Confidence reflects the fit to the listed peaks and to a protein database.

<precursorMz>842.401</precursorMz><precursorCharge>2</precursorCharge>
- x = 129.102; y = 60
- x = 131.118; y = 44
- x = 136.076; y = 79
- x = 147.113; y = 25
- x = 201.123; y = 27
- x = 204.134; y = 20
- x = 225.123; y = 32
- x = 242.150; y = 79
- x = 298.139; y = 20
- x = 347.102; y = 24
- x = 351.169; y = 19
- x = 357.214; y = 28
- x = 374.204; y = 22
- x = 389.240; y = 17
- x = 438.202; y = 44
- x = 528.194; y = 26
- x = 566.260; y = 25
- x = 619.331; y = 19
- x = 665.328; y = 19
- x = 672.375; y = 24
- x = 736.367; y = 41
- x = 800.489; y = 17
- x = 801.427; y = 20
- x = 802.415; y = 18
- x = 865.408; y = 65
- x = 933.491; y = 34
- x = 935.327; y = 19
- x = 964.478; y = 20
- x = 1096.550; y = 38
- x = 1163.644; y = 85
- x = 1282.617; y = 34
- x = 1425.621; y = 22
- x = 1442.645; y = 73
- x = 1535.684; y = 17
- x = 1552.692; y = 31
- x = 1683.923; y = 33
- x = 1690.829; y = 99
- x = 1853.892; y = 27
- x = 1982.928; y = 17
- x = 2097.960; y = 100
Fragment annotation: 147.113 is y(1) +K, 389.240 is y(3) +LE, 619.331 is y(5) +TE, 933.491 is y(8) +SNL, 1096.550 is y(9) +Y, 1282.617 is y(11) +GE, 1442.645 is y(12) +C[Carbamidomethyl], 242.150 is b(2) +IQ, 129.102 is y(1)-H2O, 1425.621 is y(12)-NH3, 1552.692 is y(13)-H2O, 225.123 is b(2)-NH3, 347.102 is internal C[Carbamidomethyl]GE, 136.076 is imm Y
Call: IQC[Carbamidomethyl]GEYSNLTELEK
Confidence in the match: 99%
Theoretical neutral mass: 1682.7822 Da
Explained intensity: 39%
Bond coverage: 7 of 13

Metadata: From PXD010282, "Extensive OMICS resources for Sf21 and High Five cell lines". The study covers Spodoptera frugiperda and Trichoplusia ni. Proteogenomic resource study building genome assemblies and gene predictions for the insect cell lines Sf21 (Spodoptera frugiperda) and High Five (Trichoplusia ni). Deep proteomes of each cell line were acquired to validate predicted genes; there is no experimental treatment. Experimental condition: strain: Sf21; material: cells; extract: tryptic peptides, high pH reversed-phase prefractionated; method: MaxQuant Andromeda peak list, HCD FTMS. Proteolysis: trypsin. Processing: isotope clusters collapsed and converted to charge 1; other peaks left as measured.